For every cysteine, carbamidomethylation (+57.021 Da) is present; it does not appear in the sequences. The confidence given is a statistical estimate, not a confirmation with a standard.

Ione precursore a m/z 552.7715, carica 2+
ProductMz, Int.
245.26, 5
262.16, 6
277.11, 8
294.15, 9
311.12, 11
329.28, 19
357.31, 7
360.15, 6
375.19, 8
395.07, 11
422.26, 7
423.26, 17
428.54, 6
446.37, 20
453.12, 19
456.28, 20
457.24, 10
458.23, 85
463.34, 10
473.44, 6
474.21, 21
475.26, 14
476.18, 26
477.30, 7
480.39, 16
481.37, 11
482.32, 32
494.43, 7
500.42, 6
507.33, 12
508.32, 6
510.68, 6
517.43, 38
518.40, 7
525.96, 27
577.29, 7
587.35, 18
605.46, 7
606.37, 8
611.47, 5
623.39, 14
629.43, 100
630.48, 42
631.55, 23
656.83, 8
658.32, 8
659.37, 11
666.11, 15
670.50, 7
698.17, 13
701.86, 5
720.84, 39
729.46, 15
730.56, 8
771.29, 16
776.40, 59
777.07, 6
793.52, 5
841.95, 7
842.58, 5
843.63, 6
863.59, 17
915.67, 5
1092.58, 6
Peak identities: {"y5": 629.43, "b4-H2O": 458.23, "y6": 776.40, "y5 iso1": 630.48, "y4": 482.32, "b4": 476.18, "b3": 329.28, "y7": 863.59, "b5": 623.39, "y2": 294.15, "b5-NH3": 606.37, "b5-H2O": 605.46, "b4 iso1": 477.30, "b7-H2O": 793.52, "y5-H2O": 611.47}
ID: (fo)-VNSFFSTFK (probable, 90%)
Theoretical neutral mass: 1103.5288 Da | Matched intensity: 43% | Cleavages seen: 5 of 8 | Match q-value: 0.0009 | Source protein: Apolipoprotein A-IV (APOA4, P06727) | Residues the ladder does not order: V1-N2, S6-T7, F8-K9

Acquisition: Sample source (organism): Homo sapiens. Sample details: material: blood plasma, immunodepleted of 14 abundant proteins. Enzyme used for proteolysis: trypsin. Mass spectrometer LTQ Orbitrap Elite, fragmentation CID. MS2 resolution: low (0.5 m/z tolerance).